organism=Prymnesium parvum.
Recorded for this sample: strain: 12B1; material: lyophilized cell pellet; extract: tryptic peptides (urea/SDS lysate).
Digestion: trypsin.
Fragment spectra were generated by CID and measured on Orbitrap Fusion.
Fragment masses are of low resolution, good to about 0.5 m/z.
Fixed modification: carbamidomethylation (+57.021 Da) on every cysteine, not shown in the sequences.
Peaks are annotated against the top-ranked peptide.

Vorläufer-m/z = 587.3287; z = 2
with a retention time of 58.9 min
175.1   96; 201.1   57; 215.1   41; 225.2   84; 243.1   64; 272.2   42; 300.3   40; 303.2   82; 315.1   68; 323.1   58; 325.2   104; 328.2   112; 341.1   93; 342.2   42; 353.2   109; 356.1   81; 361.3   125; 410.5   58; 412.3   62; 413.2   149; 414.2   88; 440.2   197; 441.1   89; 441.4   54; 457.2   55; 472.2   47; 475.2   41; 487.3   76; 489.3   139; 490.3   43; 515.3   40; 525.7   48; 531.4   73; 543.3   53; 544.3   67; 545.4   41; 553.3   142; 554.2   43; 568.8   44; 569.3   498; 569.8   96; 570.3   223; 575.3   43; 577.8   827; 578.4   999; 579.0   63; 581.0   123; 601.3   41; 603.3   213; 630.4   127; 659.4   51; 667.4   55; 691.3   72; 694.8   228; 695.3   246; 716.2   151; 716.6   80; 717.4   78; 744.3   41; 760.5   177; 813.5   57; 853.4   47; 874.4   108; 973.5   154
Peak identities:
* 175.1 = y(1)
* 361.3 = y(3)
* 531.4 = y(5)
* 659.4 = y(6)
* 760.5 = y(7)
* 973.5 = y(9)
* 201.1 = b(2)
* 315.1 = b(3)
* 515.3 = b(5)
* 813.5 = b(8)
* 578.4 = prec-H2O(2+)
Candidate: TVNVTQGLSVR
Reliability: 99%
Alternatives: none
Modifications: none | Formula: C49H88N16O17 | Theoretical neutral mass: 1172.6513 Da | Intensity explained: 24% | Species: Prymnesium parvum | Precursor neutral mass: 1172.643 Da